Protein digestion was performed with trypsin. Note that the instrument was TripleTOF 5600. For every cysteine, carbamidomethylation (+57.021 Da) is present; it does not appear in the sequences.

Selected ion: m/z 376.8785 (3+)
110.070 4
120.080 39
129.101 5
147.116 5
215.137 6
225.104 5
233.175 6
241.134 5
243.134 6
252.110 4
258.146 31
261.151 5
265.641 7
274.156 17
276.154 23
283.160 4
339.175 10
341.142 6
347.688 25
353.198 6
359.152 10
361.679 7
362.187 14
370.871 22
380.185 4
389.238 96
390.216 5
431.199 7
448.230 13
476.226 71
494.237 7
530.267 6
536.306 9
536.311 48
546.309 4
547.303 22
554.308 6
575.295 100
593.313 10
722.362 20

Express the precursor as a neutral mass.
With 1.00728 as the proton mass, (m/z − 1.00728) × 3 = 1127.614 Da.

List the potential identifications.
ELHNVFIEK, probability 99%

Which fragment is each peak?
110.07 immonium H, 120.08 immonium F, 129.10 y1-H2O, 147.12 y1, 215.14 a2, 243.13 b2, 252.11 int. HN, 258.15 y2-H2O, 276.15 y2, 361.68 b6-H2O^2, 362.19 b3-H2O, 370.87 precursor-H2O^3, 389.24 y3, 476.23 b4-H2O, 494.24 b4, 536.31 y4, 575.30 b5-H2O, 593.31 b5, 722.36 b6-H2O

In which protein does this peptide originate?
Dynamin-related protein 3B (DRP3B, Q8LFT2), residues 691 to 699 (not unique: other genes encoding it, 4).

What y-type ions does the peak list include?
y1, y2, y3 and y4.

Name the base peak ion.
That's b5-H2O at m/z 575.295, in other words the first 5 residues (ELHNV), charge 1+ after loss of water.